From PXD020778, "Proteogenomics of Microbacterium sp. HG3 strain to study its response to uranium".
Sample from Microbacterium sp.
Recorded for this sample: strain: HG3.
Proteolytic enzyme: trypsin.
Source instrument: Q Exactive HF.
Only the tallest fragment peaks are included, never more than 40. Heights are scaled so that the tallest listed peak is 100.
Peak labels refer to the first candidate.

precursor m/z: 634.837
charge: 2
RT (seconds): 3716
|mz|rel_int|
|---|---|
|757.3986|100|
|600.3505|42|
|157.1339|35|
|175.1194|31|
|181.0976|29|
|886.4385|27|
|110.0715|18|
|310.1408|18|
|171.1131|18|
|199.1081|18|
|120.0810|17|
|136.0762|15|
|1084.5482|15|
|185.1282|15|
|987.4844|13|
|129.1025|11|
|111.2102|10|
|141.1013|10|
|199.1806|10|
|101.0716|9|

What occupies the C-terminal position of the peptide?
That is arginine (R).

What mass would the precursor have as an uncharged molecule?
Neutral mass: 1267.659 Da; formula: (m/z − 1.00728) × 2.

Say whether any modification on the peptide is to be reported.
Modifications to report: none.

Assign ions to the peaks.
175.1194,y1
757.3986,y6
886.4385,y7
987.4844,y8
1084.5482,y9
185.1282,b2
157.1339,a2
171.1131,int(GL)
181.0976,int(PT-H2O)
199.1081,int(PT)

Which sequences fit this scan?
* ALPTEPGLWER (99%)

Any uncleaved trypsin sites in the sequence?
Missed cleavages: none.